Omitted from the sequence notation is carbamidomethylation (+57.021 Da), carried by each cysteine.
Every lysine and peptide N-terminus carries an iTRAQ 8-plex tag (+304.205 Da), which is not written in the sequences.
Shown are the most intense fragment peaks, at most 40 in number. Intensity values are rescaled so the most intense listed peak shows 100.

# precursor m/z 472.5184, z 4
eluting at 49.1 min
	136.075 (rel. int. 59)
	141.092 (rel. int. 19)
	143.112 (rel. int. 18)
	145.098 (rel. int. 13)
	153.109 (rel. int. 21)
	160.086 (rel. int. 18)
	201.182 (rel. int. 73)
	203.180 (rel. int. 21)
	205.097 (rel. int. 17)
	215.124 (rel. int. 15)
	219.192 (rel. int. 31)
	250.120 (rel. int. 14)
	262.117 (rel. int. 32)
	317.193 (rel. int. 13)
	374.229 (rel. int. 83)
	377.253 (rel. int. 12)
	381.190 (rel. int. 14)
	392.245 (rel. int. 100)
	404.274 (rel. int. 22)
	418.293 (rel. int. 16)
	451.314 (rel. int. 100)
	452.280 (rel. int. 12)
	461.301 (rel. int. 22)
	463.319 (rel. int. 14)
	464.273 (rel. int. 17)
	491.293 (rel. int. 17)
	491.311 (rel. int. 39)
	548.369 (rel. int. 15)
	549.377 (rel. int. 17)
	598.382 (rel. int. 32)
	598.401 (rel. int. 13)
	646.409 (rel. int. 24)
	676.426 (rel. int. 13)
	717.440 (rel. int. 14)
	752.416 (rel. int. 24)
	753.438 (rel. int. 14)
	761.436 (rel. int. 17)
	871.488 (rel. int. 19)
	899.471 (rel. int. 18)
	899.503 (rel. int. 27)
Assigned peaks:
  136.075 immonium Y
  262.117 internal-FGG
  392.245 b1
  451.314 y1
  463.319 a2
  491.311 b2
  598.382 y2
  752.416 b5
  761.436 y3
  871.488 a6
  899.503 b6
Best hit: SVFGGFINYFK
Match confidence: near certain
Other contenders: none
Monoisotopic mass: 1886.0552 Da
Intensity explained: 43%
Bonds covered: 7 of 10
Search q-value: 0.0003
Neutral mass: 1886.044 Da

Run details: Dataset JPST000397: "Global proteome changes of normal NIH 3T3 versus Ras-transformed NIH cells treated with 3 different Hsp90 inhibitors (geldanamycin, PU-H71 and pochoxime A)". Sample species: Mus musculus. Sample details: material: cultured fibroblast cells; time: 24 h treatment; medium: DMEM with 10% fetal bovine serum; mixed in run: normal NIH-3T3 and Ras-transformed NIH-3T3 cells treated with vehicle (DMSO), geldanamycin, PU-H71 or pochoxime A. The protein sample was treated with trypsin for digestion. Acquisition instrument: TripleTOF 5600.